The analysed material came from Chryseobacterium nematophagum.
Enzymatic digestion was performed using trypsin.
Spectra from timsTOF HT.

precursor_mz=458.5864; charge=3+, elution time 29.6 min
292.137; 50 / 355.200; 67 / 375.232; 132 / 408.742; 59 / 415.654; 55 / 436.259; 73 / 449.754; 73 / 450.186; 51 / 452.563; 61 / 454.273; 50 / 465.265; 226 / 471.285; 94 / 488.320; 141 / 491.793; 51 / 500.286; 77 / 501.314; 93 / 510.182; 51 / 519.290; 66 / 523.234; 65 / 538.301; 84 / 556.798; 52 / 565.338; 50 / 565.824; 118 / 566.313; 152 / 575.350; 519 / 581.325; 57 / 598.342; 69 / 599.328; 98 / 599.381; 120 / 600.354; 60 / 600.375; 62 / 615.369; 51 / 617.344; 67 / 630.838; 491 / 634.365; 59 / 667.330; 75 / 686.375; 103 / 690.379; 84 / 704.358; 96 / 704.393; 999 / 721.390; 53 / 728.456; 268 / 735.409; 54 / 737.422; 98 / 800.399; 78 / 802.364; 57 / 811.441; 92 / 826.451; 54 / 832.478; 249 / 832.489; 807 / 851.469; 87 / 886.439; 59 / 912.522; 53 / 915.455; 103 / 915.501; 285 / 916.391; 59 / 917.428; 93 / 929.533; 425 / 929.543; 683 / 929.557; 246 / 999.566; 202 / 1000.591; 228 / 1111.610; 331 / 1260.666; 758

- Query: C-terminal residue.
  R = arginine.

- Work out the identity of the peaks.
  355.200 PKE internal
375.232 y3
471.285 y4-NH3
488.320 y4
491.793 y9-H2O^2
556.798 y10-NH3^2
575.350 y5
630.838 y11^2
686.375 y6-H2O
704.393 y6
832.489 y7
886.439 b8
912.522 y8-NH3
929.543 y8
1000.591 y9
1111.610 y10-H2O
1260.666 y11

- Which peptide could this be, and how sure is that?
  LMEAPKESITVR
How sure: 99%

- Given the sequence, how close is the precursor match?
  theoretical_mz=458.5868; error=-0.8 ppm.

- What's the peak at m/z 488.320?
  That peak, m/z 488.320, is y4: the last 4 residues (ITVR), charge 1+.

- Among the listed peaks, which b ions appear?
  b8.